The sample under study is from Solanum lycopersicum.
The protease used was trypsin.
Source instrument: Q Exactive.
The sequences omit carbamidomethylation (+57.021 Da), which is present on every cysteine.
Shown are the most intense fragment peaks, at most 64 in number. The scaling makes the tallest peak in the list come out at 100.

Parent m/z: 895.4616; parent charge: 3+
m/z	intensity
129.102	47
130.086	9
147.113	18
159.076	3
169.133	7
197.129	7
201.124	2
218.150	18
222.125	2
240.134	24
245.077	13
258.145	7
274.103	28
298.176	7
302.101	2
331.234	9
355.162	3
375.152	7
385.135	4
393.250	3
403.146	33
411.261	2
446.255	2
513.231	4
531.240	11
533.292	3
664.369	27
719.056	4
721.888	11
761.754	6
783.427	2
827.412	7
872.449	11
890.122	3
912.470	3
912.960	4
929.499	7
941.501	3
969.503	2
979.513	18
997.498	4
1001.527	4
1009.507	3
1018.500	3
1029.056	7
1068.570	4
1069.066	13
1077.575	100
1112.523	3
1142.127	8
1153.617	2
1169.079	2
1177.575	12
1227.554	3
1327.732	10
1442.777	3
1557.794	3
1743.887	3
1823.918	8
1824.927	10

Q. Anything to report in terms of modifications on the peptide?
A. Negative.

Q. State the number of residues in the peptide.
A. Residues: 26.

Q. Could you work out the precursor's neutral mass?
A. Using (m/z − 1.00728) × 3, the mass is 2683.363 Da.

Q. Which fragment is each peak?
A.
147.113  y1
218.150  y2
331.234  y3
446.255  y4
533.292  y5
1001.527  y10
1327.732  y13
664.369  y13(2+)
721.888  y14(2+)
1557.794  y15
1743.887  y17
872.449  y17(2+)
979.513  y19(2+)
1029.056  y20(2+)
1077.575  y21(2+)
159.076  b2
274.103  b3
403.146  b4
531.240  b5
941.501  b9
1177.575  b23(2+)
129.102  y1-H2O
130.086  y1-NH3
201.124  y2-NH3
258.145  y5-H2O(2+)
1068.570  y21-H2O(2+)
1069.066  y21-NH3(2+)
385.135  b4-H2O
513.231  b5-H2O
1018.500  b20-NH3(2+)
375.152  a4
169.133  internal PV-CO
197.129  internal PV
245.077  internal DE
298.176  internal PVT
302.101  internal GDE
411.261  internal PVTI

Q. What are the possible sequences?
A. TGDEKPVTISVDDGIRPNASVSDLAK
P(correct): 99%

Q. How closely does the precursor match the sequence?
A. That is an error of -1.3 ppm, since the calculated m/z is 895.4628.

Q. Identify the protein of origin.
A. acetyl-CoA C-acyltransferase (A0A3Q7I9A3), residues 1455 to 1480.